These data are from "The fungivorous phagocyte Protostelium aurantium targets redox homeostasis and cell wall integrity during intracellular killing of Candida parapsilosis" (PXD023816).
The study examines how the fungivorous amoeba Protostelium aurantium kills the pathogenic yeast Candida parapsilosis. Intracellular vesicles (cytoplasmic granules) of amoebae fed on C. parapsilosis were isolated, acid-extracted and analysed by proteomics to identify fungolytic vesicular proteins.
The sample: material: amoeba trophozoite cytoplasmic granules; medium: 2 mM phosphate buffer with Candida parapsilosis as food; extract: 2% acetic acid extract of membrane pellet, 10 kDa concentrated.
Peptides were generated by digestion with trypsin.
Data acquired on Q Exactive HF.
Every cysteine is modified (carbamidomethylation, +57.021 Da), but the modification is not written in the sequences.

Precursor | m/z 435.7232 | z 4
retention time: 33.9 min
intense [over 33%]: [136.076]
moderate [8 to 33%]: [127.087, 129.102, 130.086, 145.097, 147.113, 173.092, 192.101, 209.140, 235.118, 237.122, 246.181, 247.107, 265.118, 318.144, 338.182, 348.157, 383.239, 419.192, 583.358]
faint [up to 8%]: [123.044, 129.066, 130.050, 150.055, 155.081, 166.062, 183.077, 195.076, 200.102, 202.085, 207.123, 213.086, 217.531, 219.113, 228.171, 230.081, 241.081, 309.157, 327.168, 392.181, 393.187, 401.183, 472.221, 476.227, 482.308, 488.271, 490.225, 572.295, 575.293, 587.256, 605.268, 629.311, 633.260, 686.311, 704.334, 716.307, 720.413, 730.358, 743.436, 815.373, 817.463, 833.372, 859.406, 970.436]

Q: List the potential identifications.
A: ATYTAQETGPHTVHVK
P(correct): 0.99

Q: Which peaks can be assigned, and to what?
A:
mz,ion
147.113,y1+
246.181,y2+
383.239,y3+
482.308,y4+
583.358,y5+
720.413,y6+
817.463,y7+
488.271,y9++
173.092,b2+
129.102,y1-H2O+
130.086,y1-NH3+
228.171,y2-H2O+
155.081,b2-H2O+
318.144,b3-H2O+
419.192,b4-H2O+
490.225,b5-H2O+
145.097,a2+
200.102,int AQ
207.123,int PH-CO
235.118,int PH
237.122,int TY-CO
247.107,int TY-H2O
265.118,int TY
338.182,int HTV
393.187,int TGPH
572.295,int PHTVH
136.076,Imm-Y

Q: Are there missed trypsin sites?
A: None were missed.